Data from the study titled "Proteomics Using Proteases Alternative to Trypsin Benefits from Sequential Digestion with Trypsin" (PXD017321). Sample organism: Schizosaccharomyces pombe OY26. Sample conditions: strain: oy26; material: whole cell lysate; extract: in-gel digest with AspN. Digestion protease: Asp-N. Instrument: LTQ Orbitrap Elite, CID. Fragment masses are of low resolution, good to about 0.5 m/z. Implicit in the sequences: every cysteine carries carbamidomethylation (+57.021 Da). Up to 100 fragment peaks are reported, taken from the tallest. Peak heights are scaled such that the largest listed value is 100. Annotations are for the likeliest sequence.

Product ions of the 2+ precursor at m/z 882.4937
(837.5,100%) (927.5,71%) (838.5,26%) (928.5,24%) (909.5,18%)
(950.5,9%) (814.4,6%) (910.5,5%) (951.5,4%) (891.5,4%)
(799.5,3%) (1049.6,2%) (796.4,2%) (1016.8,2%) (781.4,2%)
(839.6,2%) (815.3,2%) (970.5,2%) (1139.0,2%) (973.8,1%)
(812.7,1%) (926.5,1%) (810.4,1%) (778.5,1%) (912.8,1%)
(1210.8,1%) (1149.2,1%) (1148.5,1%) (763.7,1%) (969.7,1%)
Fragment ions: {"796.4": "b8-H2O", "814.4": "b8", "815.3": "b8 13C", "837.5": "y8", "838.5": "y8 13C", "909.5": "b9-H2O", "927.5": "b9", "928.5": "b9 13C", "950.5": "y9", "951.5": "y9 13C", "1049.6": "y10"}
Peptide: DLAQSTVVLPPLPTEIA, 90%
PTMs: none; Error: +0.7 ppm; From protein: Uncharacterized helicase C694.02 (SPAC694.02, Q9P7T8); Measured neutral mass: 1762.973 Da; Stretches of unproven order: D1-V7, P10-A17